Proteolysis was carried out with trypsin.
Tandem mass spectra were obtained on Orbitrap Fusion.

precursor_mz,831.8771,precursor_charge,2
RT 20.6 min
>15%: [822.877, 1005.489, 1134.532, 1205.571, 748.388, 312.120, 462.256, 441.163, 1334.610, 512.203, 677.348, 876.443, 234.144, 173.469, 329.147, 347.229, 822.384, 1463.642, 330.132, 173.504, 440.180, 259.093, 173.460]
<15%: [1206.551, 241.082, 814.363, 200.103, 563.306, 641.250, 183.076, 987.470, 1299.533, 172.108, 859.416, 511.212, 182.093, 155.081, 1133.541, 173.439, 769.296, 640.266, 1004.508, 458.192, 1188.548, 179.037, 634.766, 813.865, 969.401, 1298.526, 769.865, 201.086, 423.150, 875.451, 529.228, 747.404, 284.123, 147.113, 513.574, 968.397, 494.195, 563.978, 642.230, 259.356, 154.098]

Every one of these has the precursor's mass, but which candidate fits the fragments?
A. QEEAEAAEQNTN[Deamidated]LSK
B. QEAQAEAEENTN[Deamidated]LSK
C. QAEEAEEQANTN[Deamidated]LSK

The answer is C, QAEEAEEQANTN[Deamidated]LSK.

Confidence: near certain, 99%
Marked peaks: 147.113 y1, 172.108 a2, 182.093 b2-H2O, 183.076 b2-NH3, 200.103 b2, 201.086 internal AE, 234.144 y2, 241.082 internal EE-H2O, 259.093 internal EE, 312.120 b3-NH3, 329.147 b3, 330.132 internal AEE, 347.229 y3, 440.180 b4-H2O, 441.163 b4-NH3, 458.192 b4, 462.256 y4, 511.212 b5-H2O, 512.203 b5-NH3, 529.228 b5, 563.306 y5, 640.266 b6-H2O, 641.250 b6-NH3, 677.348 y6, 748.388 y7, 769.296 b7-H2O, 822.877 precursor-H2O 2+, 859.416 y8-NH3, 876.443 y8, 968.397 b9-H2O, 987.470 y9-H2O, 1005.489 y9, 1134.532 y10, 1188.548 y11-NH3, 1205.571 y11, 1298.526 b12-H2O, 1299.533 b12-H2O isotope, 1334.610 y12, 1463.642 y13